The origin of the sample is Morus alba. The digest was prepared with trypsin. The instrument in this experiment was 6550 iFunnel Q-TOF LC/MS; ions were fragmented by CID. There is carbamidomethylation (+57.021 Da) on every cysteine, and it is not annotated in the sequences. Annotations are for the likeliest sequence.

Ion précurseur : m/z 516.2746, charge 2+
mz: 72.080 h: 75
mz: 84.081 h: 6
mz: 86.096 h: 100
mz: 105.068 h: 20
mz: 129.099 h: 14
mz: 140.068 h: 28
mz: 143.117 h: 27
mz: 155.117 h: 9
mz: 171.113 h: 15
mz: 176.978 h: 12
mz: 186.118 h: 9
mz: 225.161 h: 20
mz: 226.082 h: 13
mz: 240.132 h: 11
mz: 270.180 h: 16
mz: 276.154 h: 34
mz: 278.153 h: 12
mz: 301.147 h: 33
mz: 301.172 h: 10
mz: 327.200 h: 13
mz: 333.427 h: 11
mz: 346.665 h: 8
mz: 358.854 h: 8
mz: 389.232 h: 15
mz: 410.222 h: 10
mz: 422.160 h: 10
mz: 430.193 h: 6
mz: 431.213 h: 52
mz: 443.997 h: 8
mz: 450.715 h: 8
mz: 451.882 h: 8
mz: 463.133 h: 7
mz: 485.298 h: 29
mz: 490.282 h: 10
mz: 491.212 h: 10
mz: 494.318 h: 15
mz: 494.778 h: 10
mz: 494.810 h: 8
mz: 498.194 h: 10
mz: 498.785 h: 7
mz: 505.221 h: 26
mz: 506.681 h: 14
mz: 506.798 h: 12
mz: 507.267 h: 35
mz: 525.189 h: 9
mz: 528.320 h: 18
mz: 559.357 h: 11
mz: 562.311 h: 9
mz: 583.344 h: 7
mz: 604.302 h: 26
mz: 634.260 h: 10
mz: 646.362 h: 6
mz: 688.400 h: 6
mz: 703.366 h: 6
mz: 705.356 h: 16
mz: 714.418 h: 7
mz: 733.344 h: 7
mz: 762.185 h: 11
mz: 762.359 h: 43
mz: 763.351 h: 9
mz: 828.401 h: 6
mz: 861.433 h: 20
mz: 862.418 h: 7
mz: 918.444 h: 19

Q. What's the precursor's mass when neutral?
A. Evaluating 2 × (m/z − 1.00728) gives 1030.535 Da.

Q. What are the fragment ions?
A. 505.221 = y5 | 604.302 = y6 +V | 762.359 = y8 +GT | 861.433 = y9 +V | 431.213 = y9²⁺ | 918.444 = y10 +G | 171.113 = b2 +LG | 270.180 = b3 +V | 327.200 = b4 +G | 828.401 = b9 | 301.147 = y3-H2O | 430.193 = y4-H2O | 450.715 = y10-H2O²⁺ | 143.117 = a2 | 507.267 = parent-H2O²⁺ | 72.080 = imm V | 84.081 = imm K-NH3 | 86.096 = imm L/I

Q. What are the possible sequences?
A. LGVGTVGEDGK
Estimated confidence: 99%

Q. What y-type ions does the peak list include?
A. y5, y6, y8, y9 and y10.

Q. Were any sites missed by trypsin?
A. No missed sites.

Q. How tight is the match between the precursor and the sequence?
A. The error is +5.0 ppm, given a calculated m/z of 516.2720.